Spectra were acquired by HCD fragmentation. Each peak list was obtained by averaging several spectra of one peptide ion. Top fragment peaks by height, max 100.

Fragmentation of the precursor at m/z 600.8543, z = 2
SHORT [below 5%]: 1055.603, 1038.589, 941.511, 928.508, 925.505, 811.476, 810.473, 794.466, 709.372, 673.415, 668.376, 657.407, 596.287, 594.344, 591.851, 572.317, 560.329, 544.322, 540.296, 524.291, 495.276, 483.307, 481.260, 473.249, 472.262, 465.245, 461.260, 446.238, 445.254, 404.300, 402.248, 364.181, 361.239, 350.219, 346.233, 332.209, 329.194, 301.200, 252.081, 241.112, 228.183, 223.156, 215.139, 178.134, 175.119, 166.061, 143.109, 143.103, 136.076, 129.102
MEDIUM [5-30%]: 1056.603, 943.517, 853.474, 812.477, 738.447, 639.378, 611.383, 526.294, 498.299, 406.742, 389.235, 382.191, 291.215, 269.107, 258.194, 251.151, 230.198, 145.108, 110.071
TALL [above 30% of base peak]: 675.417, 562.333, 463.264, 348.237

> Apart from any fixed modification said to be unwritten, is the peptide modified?
Yes, it carries an iTRAQ 4-plex tag on the N-terminus and an iTRAQ 4-plex tag on K8.

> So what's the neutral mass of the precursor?
1199.694 Da, found by subtracting 1.00728 from the m/z and multiplying the difference by 2.

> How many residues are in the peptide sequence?
It has 8 residues.

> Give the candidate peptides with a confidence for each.
(itraq4)-IMHLVDGK(itraq4)
Conf.: 99%

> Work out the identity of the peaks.
imm H = 110.071, tag ion = 145.108, internal HL-28 = 223.156, a1 = 230.198, internal MH-28 = 241.112, internal HL = 251.151, b1 = 258.194, internal MH = 269.107, y1 = 291.215, y2 = 348.237, internal HLV = 350.219, a2 = 361.239, internal MHL = 382.191, b2 = 389.235, y6^2 = 406.742, y3-18 = 445.254, y3-17 = 446.238, y3 = 463.264, internal HLVD = 465.245, y7^2 = 472.262, internal MHLV = 481.260, a3 = 498.299, b3 = 526.294, y4-18 = 544.322, y4 = 562.333, parent-18^2 = 591.851, a4 = 611.383, b4 = 639.378, y5-18 = 657.407, y5 = 675.417, b5 = 738.447, y6-18 = 794.466, y6 = 812.477, b6 = 853.474, y7-18 = 925.505, y7 = 943.517

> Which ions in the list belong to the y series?
y1, y2, y3, y4, y5, y6 and y7.

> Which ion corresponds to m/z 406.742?
Peak at m/z 406.742, assigned y6^2: the last 6 residues (HLVDGK), charge 2+.

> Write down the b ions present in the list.
b1, b2, b3, b4, b5 and b6.